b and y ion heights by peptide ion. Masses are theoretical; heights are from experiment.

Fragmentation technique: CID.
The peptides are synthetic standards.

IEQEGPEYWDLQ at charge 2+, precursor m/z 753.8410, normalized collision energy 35
243.134 (rel. int. 0.030) b2
260.160 (rel. int. 0.090) y2
371.193 (rel. int. 0.080) b3
375.187 (rel. int. 0.210) y3
500.235 (rel. int. 0.180) b4
557.257 (rel. int. 0.100) b5
561.267 (rel. int. 0.880) y4
654.309 (rel. int. 0.020) b6
724.330 (rel. int. 0.710) y5
783.352 (rel. int. 0.630) b7
853.373 (rel. int. 0.020) y6
946.415 (rel. int. 1.000) b8
950.425 (rel. int. 0.200) y7
1007.447 (rel. int. 0.340) y8
1132.495 (rel. int. 0.590) b9
1136.490 (rel. int. 0.170) y9
1247.521 (rel. int. 0.180) b10
1360.606 (rel. int. 0.380) b11

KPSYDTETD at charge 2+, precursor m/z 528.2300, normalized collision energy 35
226.155 (rel. int. 0.050) b2
235.092 (rel. int. 0.390) y2
313.187 (rel. int. 0.020) b3
346.666 (rel. int. 0.050) b6^2
364.135 (rel. int. 0.030) y3
411.187 (rel. int. 0.010) b7^2
461.711 (rel. int. 0.750) b8^2
465.183 (rel. int. 0.040) y4
476.250 (rel. int. 0.100) b4
580.210 (rel. int. 0.050) y5
591.277 (rel. int. 0.070) b5
692.325 (rel. int. 0.150) b6
743.273 (rel. int. 0.030) y6
821.368 (rel. int. 1.000) b7
830.305 (rel. int. 0.040) y7
922.415 (rel. int. 0.520) b8

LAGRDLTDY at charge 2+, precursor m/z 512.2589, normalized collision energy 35
182.081 (rel. int. 0.247) y1
185.128 (rel. int. 0.143) b2
242.150 (rel. int. 0.247) b3
297.108 (rel. int. 0.480) y2
313.685 (rel. int. 0.013) b6^2
364.208 (rel. int. 0.013) b7^2
391.688 (rel. int. 0.026) y6^2
398.251 (rel. int. 0.260) b4
420.198 (rel. int. 0.026) y7^2
421.722 (rel. int. 1.000) b8^2
455.717 (rel. int. 0.442) y8^2
626.362 (rel. int. 0.442) b6
727.410 (rel. int. 0.792) b7
782.368 (rel. int. 0.026) y6
839.389 (rel. int. 0.597) y7
842.437 (rel. int. 0.792) b8
910.427 (rel. int. 0.169) y8

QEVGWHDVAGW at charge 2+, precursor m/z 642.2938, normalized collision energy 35
205.097 (rel. int. 0.682) y1
258.108 (rel. int. 0.182) b2
262.119 (rel. int. 1.000) y2
333.156 (rel. int. 0.659) y3
342.659 (rel. int. 0.091) y6^2
357.177 (rel. int. 0.159) b3
369.172 (rel. int. 0.068) b6^2
414.198 (rel. int. 0.136) b4
426.685 (rel. int. 0.045) b7^2
432.224 (rel. int. 0.159) y4
464.209 (rel. int. 0.159) y8^2
476.220 (rel. int. 0.068) b8^2
511.738 (rel. int. 0.364) b9^2
513.743 (rel. int. 0.795) y9^2
540.249 (rel. int. 0.864) b10^2
547.251 (rel. int. 0.205) y5
578.265 (rel. int. 0.114) y10^2
600.278 (rel. int. 0.227) b5
684.310 (rel. int. 0.477) y6
737.337 (rel. int. 0.159) b6
852.363 (rel. int. 0.091) b7
870.389 (rel. int. 0.182) y7
927.411 (rel. int. 0.545) y8
951.432 (rel. int. 0.568) b8
1022.469 (rel. int. 1.000) b9
1026.479 (rel. int. 0.386) y9
1079.490 (rel. int. 0.477) b10
1155.522 (rel. int. 0.068) y10

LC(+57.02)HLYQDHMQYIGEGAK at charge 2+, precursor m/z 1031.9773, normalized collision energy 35
404.214 (rel. int. 0.030) y4
411.181 (rel. int. 0.180) b3
433.224 (rel. int. 0.020) y8^2
461.235 (rel. int. 0.290) y5
524.265 (rel. int. 0.160) b4
574.320 (rel. int. 0.140) y6
599.760 (rel. int. 0.020) b9^2
663.790 (rel. int. 0.070) b10^2
687.328 (rel. int. 0.180) b5
688.817 (rel. int. 0.080) y12^2
737.383 (rel. int. 0.220) y7
745.321 (rel. int. 0.130) b11^2
770.348 (rel. int. 0.050) y13^2
801.863 (rel. int. 0.060) b12^2
815.387 (rel. int. 0.160) b6
826.891 (rel. int. 0.130) y14^2
830.374 (rel. int. 0.040) b13^2
865.441 (rel. int. 0.110) y8
895.420 (rel. int. 1.000) y15^2
923.406 (rel. int. 0.180) b15^2
930.414 (rel. int. 0.380) b7
958.925 (rel. int. 0.380) b16^2
975.435 (rel. int. 0.120) y16^2
996.482 (rel. int. 0.210) y9
1067.473 (rel. int. 0.110) b8
1133.541 (rel. int. 0.510) y10
1198.513 (rel. int. 0.130) b9
1248.568 (rel. int. 0.290) y11
1326.572 (rel. int. 0.230) b10
1376.626 (rel. int. 0.250) y12
1489.635 (rel. int. 0.190) b11
1539.690 (rel. int. 0.400) y13
1602.719 (rel. int. 0.330) b12
1652.774 (rel. int. 0.120) y14
1659.741 (rel. int. 0.030) b13
1788.783 (rel. int. 0.100) b14
1789.833 (rel. int. 0.140) y15